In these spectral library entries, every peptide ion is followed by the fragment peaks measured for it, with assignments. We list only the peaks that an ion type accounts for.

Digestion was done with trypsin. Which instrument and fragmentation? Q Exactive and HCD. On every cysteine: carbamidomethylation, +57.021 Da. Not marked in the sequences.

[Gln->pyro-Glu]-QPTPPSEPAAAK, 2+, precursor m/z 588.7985
101.071,3.8 imm Q;102.056,21.6 imm E;129.103,29.5 y1-H2O;130.087,16.1 y1-NH3;141.103,2.3 internal PA-CO;147.113,32.8 y1;169.098,2.6 internal PA;171.114,15.8 internal PT-CO
181.098,9.7 a2;185.093,3.5 internal PS;199.072,2.4 internal SE-H2O;199.108,11.0 internal PT;200.139,3.5 y2-H2O;201.124,65.2 y2-NH3;209.092,10.8 b2;217.083,3.1 internal SE
218.150,9.2 y2;227.104,4.7 internal EP;240.134,3.6 internal PAA;282.145,2.8 a3;289.189,3.0 y3;311.173,6.9 internal PAAA;385.706,20.7 y8^2+;407.190,2.3 b4
425.225,3.5 y9-H2O^2+;434.233,100.0 y9^2+;457.277,24.3 y5;579.792,2.8 precursor-H2O^2+;586.322,2.9 y6;673.350,8.5 y7;770.405,60.4 y8;867.461,20.6 y9
968.500,3.4 y10
Reliability: 99%

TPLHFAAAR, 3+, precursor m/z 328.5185
110.072,55.8 imm H;120.081,100.0 imm F;158.093,7.7 y1-NH3;171.114,5.9 a2;175.119,38.8 y1;246.157,9.8 y2;294.182,70.2 b3-H2O;294.837,9.3 y8^3+
300.170,2.1 y3-NH3;317.194,21.5 y3;336.682,42.1 y6^2+;348.204,11.8 internal PLH;388.230,31.0 y4;393.225,23.8 y7^2+;398.222,6.0 internal LHF;441.751,9.2 y8^2+
535.299,44.9 y5;672.357,16.8 y6;785.445,3.1 y7
Reliability: 99%

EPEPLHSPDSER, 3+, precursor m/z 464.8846
102.056,87.6 a1;110.072,53.0 imm H;158.094,6.9 y1-NH3;175.119,63.1 y1;199.108,82.7 a2;209.092,69.8 b2-H2O;227.103,100.0 b2;338.136,23.2 b3-H2O
346.505,7.4 y9^3+;346.840,8.0 y9^3+ 13C;391.195,35.6 y3;405.183,26.5 y7-H2O^2+;414.185,43.5 y7^2+;470.733,6.8 y8^2+;506.224,8.5 y4;510.251,8.5 y9-H2O^2+
519.254,37.2 y9^2+;574.773,36.1 y10-H2O^2+;690.307,61.9 y6;827.363,25.6 y7
Reliability: 99%

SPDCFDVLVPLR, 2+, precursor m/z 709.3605
120.081,16.1 imm F;133.044,3.3 imm C(cam);157.097,35.5 a2;169.134,4.2 internal VP-CO;175.119,19.6 y1;183.149,6.1 internal PL-CO;185.092,22.8 b2;197.129,6.5 internal VP
211.144,5.2 internal PL;213.087,17.0 internal PD;276.065,7.7 internal DC;282.109,13.5 b3-H2O;300.119,26.6 b3;310.214,4.0 internal LVP;368.230,11.4 y3-NH3;373.118,13.7 internal PDC
385.257,100.0 y3;423.134,6.7 internal DCF;432.155,10.7 a4;460.151,16.7 b4;484.325,32.3 y4;520.185,5.5 internal PDCF;538.163,3.8 internal DCFD;589.209,3.4 b5-H2O
597.409,48.3 y5;607.219,4.6 b5;665.845,15.6 y11^2+;696.478,35.1 y6;700.356,3.9 precursor-H2O^2+;704.236,3.5 b6-H2O;722.244,13.5 b6;734.285,4.1 internal PDCFDV
793.321,3.7 a7;803.310,4.0 b7-H2O;811.505,63.7 y7;821.307,8.0 b7;934.394,6.7 b8;958.574,46.0 y8;1033.463,4.0 b9;1118.603,32.6 y9
1233.632,41.7 y10
Reliability: 99%

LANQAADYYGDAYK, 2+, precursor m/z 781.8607
101.071,6.3 imm Q;129.102,17.1 y1-H2O;136.076,16.8 imm Y;147.113,24.9 y1;157.134,29.3 a2;185.129,39.3 b2;186.087,4.2 internal AN;243.109,51.1 internal NQ
299.171,19.9 b3;310.177,18.0 y2;314.147,33.3 internal ANQ;381.214,26.7 y3;385.184,8.2 internal ANQA;410.205,4.4 b4-NH3;427.232,7.3 b4;481.241,5.7 b5-NH3
496.238,7.2 y4;498.266,6.5 b5;553.263,40.0 y5;716.325,37.2 y6;879.391,44.8 y7;994.417,45.0 y8;1065.451,100.0 y9;1136.490,91.8 y10
1247.531,16.2 y11-NH3;1264.548,8.0 y11;1378.588,5.5 y12
Reliability: 99%